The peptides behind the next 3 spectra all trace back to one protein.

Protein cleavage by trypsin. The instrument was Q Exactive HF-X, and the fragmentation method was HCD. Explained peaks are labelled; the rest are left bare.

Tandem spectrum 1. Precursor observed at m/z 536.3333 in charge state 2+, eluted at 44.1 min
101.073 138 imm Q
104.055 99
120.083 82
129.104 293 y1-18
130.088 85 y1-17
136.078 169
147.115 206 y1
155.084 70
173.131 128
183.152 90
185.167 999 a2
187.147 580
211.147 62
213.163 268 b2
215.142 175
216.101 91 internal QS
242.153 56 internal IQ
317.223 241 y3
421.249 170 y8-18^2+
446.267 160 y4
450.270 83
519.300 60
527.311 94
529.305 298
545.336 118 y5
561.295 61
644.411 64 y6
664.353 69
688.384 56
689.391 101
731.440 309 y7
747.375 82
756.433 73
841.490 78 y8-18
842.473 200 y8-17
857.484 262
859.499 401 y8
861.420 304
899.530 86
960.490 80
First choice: VIQSVVEGLK, probability 0.99

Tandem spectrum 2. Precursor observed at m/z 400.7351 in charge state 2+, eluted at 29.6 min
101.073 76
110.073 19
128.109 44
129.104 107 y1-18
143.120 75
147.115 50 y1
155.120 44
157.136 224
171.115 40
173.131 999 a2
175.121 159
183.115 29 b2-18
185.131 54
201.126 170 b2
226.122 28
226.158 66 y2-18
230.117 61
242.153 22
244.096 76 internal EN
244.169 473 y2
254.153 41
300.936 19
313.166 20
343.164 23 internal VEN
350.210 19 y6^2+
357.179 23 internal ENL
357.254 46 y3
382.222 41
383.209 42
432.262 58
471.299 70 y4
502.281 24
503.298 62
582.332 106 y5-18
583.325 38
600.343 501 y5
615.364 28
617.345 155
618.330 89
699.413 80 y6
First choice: TVENLPK, probability 0.99

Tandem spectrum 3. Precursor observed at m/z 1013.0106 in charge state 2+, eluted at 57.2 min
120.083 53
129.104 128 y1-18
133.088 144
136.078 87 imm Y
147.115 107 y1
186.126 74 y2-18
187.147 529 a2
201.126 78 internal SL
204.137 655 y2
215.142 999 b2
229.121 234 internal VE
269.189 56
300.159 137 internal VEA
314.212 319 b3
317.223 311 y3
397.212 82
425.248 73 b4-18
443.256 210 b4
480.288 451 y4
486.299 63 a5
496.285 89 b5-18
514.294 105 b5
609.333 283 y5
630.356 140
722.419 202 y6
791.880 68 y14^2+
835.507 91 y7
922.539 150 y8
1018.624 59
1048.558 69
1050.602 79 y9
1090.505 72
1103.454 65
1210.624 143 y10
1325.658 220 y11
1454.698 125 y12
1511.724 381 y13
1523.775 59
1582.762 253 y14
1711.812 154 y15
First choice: TLVEAGEDC[Carbamidomethyl]QSLLEYIGK, probability 0.99

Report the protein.
adenosine deaminase (add, A0A7Z8D1R0, Carnobacterium divergens).

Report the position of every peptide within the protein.
TVENLPK (8-14), TLVEAGEDCQSLLEYIGK (50-67), VIQSVVEGLK (119-128).

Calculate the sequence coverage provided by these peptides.
The coverage comes to 35 of 342 residues, or 10%.